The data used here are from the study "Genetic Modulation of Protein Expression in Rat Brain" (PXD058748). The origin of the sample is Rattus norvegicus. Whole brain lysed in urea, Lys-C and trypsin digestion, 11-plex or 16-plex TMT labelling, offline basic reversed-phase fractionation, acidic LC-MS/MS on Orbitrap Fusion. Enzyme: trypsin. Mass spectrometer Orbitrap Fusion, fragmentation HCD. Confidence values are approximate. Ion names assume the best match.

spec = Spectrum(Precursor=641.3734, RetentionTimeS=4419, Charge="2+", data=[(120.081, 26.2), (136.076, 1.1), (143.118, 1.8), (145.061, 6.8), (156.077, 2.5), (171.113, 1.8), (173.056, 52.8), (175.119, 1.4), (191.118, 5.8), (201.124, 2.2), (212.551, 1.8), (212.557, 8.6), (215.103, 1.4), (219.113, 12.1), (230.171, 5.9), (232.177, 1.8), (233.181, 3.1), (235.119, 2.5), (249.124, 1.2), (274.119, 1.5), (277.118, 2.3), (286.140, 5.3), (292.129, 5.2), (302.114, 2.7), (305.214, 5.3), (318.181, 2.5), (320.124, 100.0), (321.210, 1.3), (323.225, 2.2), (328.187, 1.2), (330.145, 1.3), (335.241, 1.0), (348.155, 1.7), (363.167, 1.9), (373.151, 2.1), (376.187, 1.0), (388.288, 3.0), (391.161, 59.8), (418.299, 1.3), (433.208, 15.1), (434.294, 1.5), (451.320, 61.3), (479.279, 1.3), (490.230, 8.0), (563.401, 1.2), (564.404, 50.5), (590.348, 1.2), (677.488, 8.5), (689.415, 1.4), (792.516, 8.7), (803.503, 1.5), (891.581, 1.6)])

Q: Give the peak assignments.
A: 451.320 [y1], 564.404 [y2], 792.516 [y4], 891.581 [y5], 320.124 [b2], 391.161 [b3], 490.230 [b4], 434.294 [y1-NH3], 302.114 [b2-H2O], 373.151 [b3-H2O], 292.129 [a2], 363.167 [a3], 143.118 [int AV-CO], 171.113 [int AV], 328.187 [int VVE], 136.076 [imm(Y)], 305.214 [intact tag]

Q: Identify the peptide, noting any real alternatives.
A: [Acetyl]-NYAVVELK[TMTpro] (0.95)